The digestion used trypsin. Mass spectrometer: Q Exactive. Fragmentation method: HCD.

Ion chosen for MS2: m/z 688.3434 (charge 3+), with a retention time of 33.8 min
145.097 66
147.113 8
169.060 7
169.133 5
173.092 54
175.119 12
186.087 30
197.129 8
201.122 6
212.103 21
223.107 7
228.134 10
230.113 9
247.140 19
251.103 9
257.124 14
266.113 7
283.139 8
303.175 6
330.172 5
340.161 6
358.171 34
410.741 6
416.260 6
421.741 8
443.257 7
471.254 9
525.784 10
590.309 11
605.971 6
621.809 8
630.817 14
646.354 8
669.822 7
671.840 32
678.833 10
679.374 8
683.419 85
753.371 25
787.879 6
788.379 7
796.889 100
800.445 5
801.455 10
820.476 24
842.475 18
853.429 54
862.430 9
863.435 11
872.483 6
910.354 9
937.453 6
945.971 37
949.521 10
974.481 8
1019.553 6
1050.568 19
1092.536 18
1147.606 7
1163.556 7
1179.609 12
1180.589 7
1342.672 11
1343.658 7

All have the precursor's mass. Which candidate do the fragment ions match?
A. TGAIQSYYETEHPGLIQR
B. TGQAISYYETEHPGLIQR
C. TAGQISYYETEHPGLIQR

Option: C; peptide: TAGQISYYETEHPGLIQR.

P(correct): 99%
Peak identities: 175.119 = y1, 303.175 = y2, 416.260 = y3, 683.419 = y6, 820.476 = y7, 410.741 = y7^2+, 949.521 = y8, 1050.568 = y9, 525.784 = y9^2+, 1179.609 = y10, 590.309 = y10^2+, 1342.672 = y11, 671.840 = y11^2+, 753.371 = y12^2+, 796.889 = y13^2+, 853.429 = y14^2+, 945.971 = y16^2+, 173.092 = b2, 230.113 = b3, 358.171 = b4, 471.254 = b5, 787.879 = y13-18^2+, 788.379 = y13-17^2+, 937.453 = y16-17^2+, 212.103 = b3-18, 340.161 = b4-18, 145.097 = a2, 443.257 = a5, 186.087 = internal GQ, 201.122 = internal IS, 223.107 = internal SY-28, 251.103 = internal SY, 257.124 = internal AGQ